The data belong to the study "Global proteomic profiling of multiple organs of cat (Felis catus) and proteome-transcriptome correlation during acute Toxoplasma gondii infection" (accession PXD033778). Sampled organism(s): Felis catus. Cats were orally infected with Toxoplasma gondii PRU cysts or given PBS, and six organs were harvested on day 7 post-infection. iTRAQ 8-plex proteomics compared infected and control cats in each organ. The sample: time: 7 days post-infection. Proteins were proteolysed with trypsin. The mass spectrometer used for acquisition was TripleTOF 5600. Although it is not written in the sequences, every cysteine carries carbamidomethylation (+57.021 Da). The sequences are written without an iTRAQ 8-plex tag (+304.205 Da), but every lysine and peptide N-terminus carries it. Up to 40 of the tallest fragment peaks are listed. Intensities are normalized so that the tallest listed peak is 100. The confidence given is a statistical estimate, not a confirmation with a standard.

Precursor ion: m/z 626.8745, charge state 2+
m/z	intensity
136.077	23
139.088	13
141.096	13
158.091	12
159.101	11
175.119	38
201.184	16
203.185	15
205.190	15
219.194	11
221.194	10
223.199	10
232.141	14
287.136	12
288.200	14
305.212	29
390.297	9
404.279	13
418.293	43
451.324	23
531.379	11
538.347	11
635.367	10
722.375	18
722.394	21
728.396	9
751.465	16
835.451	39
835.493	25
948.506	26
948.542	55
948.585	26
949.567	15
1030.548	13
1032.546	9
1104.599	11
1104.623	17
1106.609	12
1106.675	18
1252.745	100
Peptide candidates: {"IIGYVVER": "very high, 99%"}
Modifications: only the fixed ones
Chemical formula: C51[13C]7H97N14[15N]O15
Calculated mass: 1251.7494 Da
Precursor mass error: -11.9 ppm
Bonds covered: 4 of 7
Taxon: Felis catus
Neutral mass: 1251.734 Da
Assigned peaks: y1+ 175.119, y6+ 722.375, y7+ 835.451, b1+ 418.293, b2+ 531.379, b4+ 751.465, y1-NH3+ 158.091, y2-NH3+ 287.136, a1+ 390.297, p+ 1252.745, immonium Y 136.077, whole tag 305.212